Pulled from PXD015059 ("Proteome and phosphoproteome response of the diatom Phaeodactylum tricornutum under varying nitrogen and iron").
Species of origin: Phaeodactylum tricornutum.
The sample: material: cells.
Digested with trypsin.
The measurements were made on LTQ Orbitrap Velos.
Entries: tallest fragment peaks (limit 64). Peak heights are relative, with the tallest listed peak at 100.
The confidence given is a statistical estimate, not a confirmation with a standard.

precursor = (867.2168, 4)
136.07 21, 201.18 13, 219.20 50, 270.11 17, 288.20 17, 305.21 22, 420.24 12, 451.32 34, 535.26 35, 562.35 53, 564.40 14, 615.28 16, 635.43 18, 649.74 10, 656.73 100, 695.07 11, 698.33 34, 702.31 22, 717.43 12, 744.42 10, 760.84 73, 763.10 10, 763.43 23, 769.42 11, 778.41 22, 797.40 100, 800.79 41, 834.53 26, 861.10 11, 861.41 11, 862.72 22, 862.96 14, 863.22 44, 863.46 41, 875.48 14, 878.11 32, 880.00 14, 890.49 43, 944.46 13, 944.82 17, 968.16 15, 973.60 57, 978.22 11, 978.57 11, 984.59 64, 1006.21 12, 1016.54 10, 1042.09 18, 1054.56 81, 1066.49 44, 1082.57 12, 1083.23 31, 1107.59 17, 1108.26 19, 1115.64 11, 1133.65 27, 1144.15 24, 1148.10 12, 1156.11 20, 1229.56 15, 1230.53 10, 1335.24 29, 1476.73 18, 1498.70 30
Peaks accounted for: -
Interpretation: unidentified